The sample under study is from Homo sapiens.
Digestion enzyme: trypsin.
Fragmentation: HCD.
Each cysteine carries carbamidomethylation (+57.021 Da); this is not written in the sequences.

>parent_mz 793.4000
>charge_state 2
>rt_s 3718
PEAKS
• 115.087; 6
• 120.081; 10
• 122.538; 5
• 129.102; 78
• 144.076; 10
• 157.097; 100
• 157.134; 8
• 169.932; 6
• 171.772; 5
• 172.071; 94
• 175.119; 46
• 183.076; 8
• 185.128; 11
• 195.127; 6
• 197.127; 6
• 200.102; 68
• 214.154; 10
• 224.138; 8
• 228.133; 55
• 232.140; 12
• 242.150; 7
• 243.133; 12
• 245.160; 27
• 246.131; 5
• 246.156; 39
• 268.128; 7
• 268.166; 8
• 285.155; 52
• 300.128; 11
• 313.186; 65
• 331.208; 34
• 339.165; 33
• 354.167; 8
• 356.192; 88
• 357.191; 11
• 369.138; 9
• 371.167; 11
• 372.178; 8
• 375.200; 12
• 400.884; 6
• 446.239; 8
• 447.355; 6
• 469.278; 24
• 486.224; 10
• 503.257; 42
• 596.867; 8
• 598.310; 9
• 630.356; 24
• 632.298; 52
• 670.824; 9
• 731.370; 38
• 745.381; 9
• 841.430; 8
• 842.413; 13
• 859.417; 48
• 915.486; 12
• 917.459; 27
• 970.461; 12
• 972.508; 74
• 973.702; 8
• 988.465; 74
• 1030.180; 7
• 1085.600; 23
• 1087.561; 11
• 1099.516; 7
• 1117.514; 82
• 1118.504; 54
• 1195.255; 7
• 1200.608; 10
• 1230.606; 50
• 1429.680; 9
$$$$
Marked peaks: 129.10 -> a1, 157.10 -> b1, 175.12 -> y1, 200.10 -> AQ internal, 214.15 -> QL-CO internal, 228.13 -> b2, 242.15 -> QL internal, 243.13 -> LE internal, 246.16 -> y2, 313.19 -> AQL internal, 339.17 -> b3-NH3, 354.17 -> LEE-H2O internal, 356.19 -> b3, 357.19 -> y3-H2O, 372.18 -> LEE internal, 375.20 -> y3, 469.28 -> b4, 486.22 -> y4-NH3, 503.26 -> y4, 598.31 -> b5, 632.30 -> y5, 670.82 -> y11-H2O²⁺, 731.37 -> y6, 841.43 -> y7-H2O, 842.41 -> y7-NH3, 859.42 -> y7, 970.46 -> y8-H2O, 988.47 -> y8, 1099.52 -> y9-H2O, 1117.51 -> y9, 1230.61 -> y10, 1429.68 -> y12
Matches:
- [Carbamyl]-IAQLEEQVEQEAR | 90%
Modified residues: carbamylation on the N-terminus | Precursor error: +7.0 ppm | Share of listed intensity explained: 63% | Cleavages seen: 12 of 12 | Taxon: Homo sapiens | Neutral mass: 1584.785 Da